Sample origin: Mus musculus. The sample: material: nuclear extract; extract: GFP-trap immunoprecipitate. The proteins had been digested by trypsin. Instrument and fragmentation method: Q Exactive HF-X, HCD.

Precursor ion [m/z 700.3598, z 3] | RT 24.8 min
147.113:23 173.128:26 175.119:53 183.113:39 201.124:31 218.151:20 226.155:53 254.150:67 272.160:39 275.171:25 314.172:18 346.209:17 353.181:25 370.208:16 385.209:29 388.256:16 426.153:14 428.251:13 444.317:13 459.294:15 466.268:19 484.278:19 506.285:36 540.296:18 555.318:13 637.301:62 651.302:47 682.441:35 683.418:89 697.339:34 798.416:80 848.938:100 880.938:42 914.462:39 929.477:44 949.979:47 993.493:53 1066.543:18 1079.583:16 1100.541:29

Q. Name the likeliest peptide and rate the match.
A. LSAMTGSIGSKHPSRQDAAGK [firm, 99%]

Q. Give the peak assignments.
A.
y1: 147.113
a2: 173.128
b2-H2O: 183.113
b2: 201.124
b3-H2O: 254.150
b3: 272.160
y3: 275.171
y4: 346.209
y16++: 798.416
y17++: 848.938
y18++: 914.462
y9: 929.477
y19++: 949.979
y20++: 993.493
y10: 1066.543

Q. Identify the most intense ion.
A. The peak at m/z 848.938 is y17++: the last 17 residues (TGSIGSKHPSRQDAAGK), charge 2+.

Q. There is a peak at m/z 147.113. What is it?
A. The annotation at m/z 147.113 is y1, which stands for the last residue (K), charge 1+.

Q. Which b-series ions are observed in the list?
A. b2 and b3.

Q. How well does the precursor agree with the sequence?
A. Error -0.6 ppm vs. calculated m/z 700.3603.